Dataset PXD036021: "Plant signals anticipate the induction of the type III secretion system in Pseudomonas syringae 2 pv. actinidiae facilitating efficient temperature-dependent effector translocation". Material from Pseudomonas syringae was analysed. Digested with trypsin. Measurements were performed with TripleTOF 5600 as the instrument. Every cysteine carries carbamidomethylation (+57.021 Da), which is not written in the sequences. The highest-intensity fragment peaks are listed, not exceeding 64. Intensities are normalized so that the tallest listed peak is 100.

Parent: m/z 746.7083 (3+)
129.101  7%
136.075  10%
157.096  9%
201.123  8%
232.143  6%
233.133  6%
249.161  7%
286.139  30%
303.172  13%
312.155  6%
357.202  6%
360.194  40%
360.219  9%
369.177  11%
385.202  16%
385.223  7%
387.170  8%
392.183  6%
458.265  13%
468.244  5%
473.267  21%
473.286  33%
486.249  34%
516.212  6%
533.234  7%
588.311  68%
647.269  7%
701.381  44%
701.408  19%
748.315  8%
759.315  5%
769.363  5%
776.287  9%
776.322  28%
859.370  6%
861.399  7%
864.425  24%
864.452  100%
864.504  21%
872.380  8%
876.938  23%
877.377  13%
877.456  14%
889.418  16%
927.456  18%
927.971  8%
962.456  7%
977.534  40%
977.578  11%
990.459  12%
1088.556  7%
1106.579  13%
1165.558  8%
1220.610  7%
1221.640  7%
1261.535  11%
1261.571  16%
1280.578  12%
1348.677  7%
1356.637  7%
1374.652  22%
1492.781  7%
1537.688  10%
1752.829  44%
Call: GVEVTPYGSQNEIYLDIGAGR
Confidence: 0.99
Next best: none found
Mods: none | Theoretical neutral mass: 2237.0964 Da | Mass error: +3.0 ppm | Explained intensity: 63% | Backbone bonds with an ion: 15 of 20 | Precursor neutral mass: 2237.103 Da | Order not shown by the fragments: G1-V2, P6-S9, G20-R21
Assignments:
232.14 → y2+
303.17 → y3+
360.19 → y4+
473.29 → y5+
588.31 → y6+
701.38 → y7+
864.45 → y8+
977.53 → y9+
1106.58 → y10+
1220.61 → y11+
1348.68 → y12+
1752.83 → y16+
876.94 → y16++
927.46 → y17++
157.10 → b2+
286.14 → b3+
385.20 → b4+
486.25 → b5+
1261.57 → b12+
1374.65 → b13+
1537.69 → b14+
1088.56 → y10-H2O+
468.24 → b5-H2O+
1356.64 → b13-H2O+
129.10 → a2+
201.12 → internal VT
533.23 → internal PYGSQ
136.08 → immonium Y